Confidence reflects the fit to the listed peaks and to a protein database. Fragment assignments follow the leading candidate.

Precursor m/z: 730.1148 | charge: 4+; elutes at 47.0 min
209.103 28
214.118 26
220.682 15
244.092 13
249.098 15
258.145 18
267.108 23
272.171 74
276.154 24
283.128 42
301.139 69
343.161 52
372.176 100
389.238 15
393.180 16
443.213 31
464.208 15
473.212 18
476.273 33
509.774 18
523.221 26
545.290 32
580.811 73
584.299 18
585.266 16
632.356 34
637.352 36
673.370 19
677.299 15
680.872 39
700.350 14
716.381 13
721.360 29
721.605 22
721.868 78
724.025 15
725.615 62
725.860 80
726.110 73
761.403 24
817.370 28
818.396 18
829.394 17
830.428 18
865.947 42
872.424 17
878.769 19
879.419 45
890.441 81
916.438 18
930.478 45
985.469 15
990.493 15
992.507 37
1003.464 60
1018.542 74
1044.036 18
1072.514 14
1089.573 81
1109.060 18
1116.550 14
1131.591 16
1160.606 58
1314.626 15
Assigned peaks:
725.860 parent-NH3(4+)
726.110 parent-NH3(4+) iso1
725.615 parent-H2O(4+)
343.161 b6-NH3(2+)
930.478 y17(2+)
865.947 y16(2+)
267.108 b2
473.212 b8(2+)
830.428 y15(2+)
1044.036 y19(2+)
585.266 b10-H2O(2+)
464.208 b8-H2O(2+)
985.469 b17-NH3(2+)
249.098 b2-H2O
716.381 y13(2+)
Interpretation: EHQAHVENLEADIKRSEGELQQASAK
Reliability: highly likely, 90%
Also possible: n/a
Modified residues: none
Monoisotopic mass: 2916.4326 Da
Explained intensity: 24%
Bonds covered: 7 of 25
From protein: Golgin subfamily A member 4 (GOLGA4, Q13439)
Location: 774-799
Protein's organism: Homo sapiens
Measured neutral mass: 2916.430 Da
Order not fixed by the main ion series: E1-H2, Q3-E7, D12-I13, K14-K26
Another precursor seems to contribute: VNEISVEVDSDPR/2 at m/z 729.86, with b2 214.118, y2 272.171, y7 817.370, y8 916.438, y9 1003.464, b10 1072.514, y10 1116.550

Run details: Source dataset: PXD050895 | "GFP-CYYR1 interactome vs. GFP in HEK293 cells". Taxonomy: Homo sapiens. Sample details: strain: HEK293; material: cell lysate; extract: GFP-Trap affinity pull-down. Protein digestion was performed with trypsin. The fragmentation method was HCD, and the measurements were made on Q Exactive HF-X.